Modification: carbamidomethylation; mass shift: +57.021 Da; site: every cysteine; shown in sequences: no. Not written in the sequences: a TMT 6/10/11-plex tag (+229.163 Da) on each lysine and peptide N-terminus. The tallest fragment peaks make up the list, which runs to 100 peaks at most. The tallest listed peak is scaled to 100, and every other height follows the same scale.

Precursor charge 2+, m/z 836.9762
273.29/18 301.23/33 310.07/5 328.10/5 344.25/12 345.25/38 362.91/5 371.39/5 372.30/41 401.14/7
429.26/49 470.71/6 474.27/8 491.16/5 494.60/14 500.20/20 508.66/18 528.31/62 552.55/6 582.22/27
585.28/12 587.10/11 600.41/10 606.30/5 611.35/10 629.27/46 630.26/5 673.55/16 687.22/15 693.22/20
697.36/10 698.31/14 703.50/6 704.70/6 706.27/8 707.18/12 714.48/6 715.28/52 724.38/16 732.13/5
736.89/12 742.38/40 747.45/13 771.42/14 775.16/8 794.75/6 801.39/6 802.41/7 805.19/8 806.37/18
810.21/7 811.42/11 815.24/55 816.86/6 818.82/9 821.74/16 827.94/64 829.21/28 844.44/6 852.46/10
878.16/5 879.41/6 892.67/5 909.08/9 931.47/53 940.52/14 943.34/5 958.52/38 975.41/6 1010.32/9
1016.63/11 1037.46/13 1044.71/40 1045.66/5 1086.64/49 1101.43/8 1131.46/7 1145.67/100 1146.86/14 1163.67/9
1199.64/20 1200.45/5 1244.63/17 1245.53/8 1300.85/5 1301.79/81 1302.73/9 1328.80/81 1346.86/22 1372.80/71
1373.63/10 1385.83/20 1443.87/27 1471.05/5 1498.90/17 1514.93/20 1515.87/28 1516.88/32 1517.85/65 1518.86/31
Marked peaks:
m/z 345.25: y3 +GLR
m/z 474.27: y4 +E
m/z 715.28: y6 +QI
m/z 844.44: y7 +E
m/z 931.47: y8 +S
m/z 1044.71: y9 +L
m/z 1145.67: y10 +T
m/z 1244.63: y11 +V
m/z 1301.79: y12 +G
m/z 1372.80: y13 +A
m/z 301.23: b1 +A
m/z 372.30: b2 +A
m/z 429.26: b3 +G
m/z 528.31: b4 +V
m/z 629.27: b5 +T
m/z 742.38: b6 +L
m/z 958.52: b8 +SE
m/z 1086.64: b9 +Q
m/z 1199.64: b10 +I
m/z 1328.80: b11 +E
m/z 1385.83: b12 +G
m/z 1498.90: b13 +L
m/z 697.36: y6-H2O
m/z 698.31: y6-NH3
m/z 611.35: b5-H2O
m/z 811.42: b7-H2O
m/z 940.52: b8-H2O
m/z 273.29: a1
m/z 344.25: a2
m/z 401.14: a3
m/z 714.48: a6
m/z 1300.85: a11
m/z 827.94: precursor-H2O++
m/z 630.26: b5 isotope
m/z 1045.66: y9 isotope
m/z 1146.86: y10 isotope
m/z 1200.45: b10 isotope
m/z 1245.53: y11 isotope
m/z 1302.73: y12 isotope
m/z 1373.63: y13 isotope
Possible peptides:
  AAGVTLSEQIEGLR 99%
Modifications: only the fixed ones
Elemental formula: C69[13C]4H126N19[15N]O24
Monoisotopic mass: 1671.9358 Da
Mass error: +1.2 ppm

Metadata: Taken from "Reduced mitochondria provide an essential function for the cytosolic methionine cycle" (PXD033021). The sample comes from Paratrimastix pyriformis. Experimental condition: material: cells; tmt channels: differential centrifugation subcellular fractions (LOPIT). Peptides were produced with trypsin as the protease. Instrument used: Orbitrap Fusion. Fragmentation used: CID. Fragment masses are of low resolution, good to about 0.5 m/z.